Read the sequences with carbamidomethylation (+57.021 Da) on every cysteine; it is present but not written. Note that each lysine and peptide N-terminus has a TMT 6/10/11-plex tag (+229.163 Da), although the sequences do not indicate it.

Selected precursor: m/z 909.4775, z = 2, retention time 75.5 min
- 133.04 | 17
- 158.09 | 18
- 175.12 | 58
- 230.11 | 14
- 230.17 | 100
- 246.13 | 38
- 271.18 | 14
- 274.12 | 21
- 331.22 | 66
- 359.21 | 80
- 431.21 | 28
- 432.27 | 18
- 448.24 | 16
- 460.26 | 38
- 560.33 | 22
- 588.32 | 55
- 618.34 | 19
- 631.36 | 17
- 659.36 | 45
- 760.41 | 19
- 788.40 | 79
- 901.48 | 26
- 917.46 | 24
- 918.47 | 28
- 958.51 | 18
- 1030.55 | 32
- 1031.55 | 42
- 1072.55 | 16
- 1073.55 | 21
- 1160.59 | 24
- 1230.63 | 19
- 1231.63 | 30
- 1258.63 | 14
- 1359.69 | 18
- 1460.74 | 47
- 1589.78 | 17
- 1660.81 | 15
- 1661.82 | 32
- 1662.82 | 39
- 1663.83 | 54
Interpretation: ETQAELGNQGICLR [99%]
Molecular formula: C72[13C]4H129N22[15N]O26S; Theoretical neutral mass: 1816.9304 Da; Bonds covered: 11 of 13; Measured neutral mass: 1816.940 Da; Order not fixed by the main ion series: G10-I11, C12-L13
Peak annotations:
- 133.04 | 17 immonium C(cam)
- 158.09 | 18 y1-NH3
- 175.12 | 58 y1
- 230.11 | 14 TQ internal
- 230.17 | 100 tag ion
- 246.13 | 38 IC-CO internal
- 271.18 | 14 y2-NH3
- 274.12 | 21 IC internal
- 331.22 | 66 a1
- 359.21 | 80 b1
- 431.21 | 28 y3-NH3
- 432.27 | 18 a2
- 448.24 | 16 y3
- 460.26 | 38 b2
- 560.33 | 22 a3
- 588.32 | 55 b3
- 618.34 | 19 y5
- 631.36 | 17 a4
- 659.36 | 45 b4
- 760.41 | 19 a5
- 788.40 | 79 b5
- 901.48 | 26 b6
- 917.46 | 24 y8
- 918.47 | 28 none
- 958.51 | 18 b7
- 1030.55 | 32 y9
- 1031.55 | 42 none
- 1072.55 | 16 b8
- 1073.55 | 21 b8 iso1
- 1160.59 | 24 none
- 1230.63 | 19 y11
- 1231.63 | 30 none
- 1258.63 | 14 none
- 1359.69 | 18 none
- 1460.74 | 47 none
- 1589.78 | 17 none
- 1660.81 | 15 none
- 1661.82 | 32 none
- 1662.82 | 39 none
- 1663.83 | 54 none

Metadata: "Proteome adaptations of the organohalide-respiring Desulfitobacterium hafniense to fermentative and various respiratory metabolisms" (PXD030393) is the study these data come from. The origin of the sample is Desulfitobacterium hafniense DCB-2. Sample details: strain: DCB-2; material: cells; extract: OFF-Gel peptide fraction; fraction: 02. Protein digestion was performed with trypsin. Mass spectrometer: Orbitrap Fusion Lumos. Fragmentation method: HCD.